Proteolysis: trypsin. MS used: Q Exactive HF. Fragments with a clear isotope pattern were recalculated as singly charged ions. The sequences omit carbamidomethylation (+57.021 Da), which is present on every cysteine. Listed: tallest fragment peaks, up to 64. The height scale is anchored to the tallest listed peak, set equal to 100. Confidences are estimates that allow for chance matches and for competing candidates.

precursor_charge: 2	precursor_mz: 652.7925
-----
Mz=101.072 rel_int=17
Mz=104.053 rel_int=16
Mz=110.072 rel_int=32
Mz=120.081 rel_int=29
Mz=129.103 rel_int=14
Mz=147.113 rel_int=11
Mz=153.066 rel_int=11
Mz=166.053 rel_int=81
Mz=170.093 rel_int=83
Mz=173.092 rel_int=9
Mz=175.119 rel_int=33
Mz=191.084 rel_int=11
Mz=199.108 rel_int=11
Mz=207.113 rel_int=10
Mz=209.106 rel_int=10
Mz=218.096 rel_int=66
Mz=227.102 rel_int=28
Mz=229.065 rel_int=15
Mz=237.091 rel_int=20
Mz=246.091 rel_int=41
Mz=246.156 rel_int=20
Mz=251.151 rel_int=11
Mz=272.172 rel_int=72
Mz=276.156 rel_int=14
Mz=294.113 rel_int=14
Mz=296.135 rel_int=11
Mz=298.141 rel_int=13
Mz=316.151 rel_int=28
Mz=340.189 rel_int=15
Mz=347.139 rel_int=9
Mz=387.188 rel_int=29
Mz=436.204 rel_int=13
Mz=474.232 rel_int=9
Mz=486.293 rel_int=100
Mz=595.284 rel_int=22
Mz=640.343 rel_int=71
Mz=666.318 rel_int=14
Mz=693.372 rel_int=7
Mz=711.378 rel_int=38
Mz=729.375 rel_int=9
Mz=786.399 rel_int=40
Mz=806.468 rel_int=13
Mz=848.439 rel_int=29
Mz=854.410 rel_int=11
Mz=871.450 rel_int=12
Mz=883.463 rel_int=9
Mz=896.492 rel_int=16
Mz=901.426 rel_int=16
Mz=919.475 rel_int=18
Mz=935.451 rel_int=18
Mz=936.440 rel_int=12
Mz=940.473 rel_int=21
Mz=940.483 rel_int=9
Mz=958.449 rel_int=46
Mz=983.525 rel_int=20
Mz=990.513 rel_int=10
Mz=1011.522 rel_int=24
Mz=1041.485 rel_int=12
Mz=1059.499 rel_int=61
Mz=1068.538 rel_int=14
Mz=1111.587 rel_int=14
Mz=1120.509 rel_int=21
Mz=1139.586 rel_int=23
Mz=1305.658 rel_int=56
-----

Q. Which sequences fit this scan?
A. NMTGDGGGEPLEK (prob. 99%)

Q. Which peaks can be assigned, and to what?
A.
| m/z | ion |
|---|---|
| 104.053 | M immonium |
| 129.103 | y1-18 |
| 147.113 | y1 |
| 218.096 | a2 |
| 229.065 | b2-17 |
| 246.091 | b2 |
| 276.156 | y2 |
| 340.189 | int(EPL) |
| 347.139 | b3 |
| 486.293 | y4 |
| 729.375 | y7 |
| 786.399 | y8 |
| 901.426 | y9 |
| 958.449 | y10 |
| 1041.485 | y11-18 |
| 1059.499 | y11 |

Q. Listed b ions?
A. b2 and b3.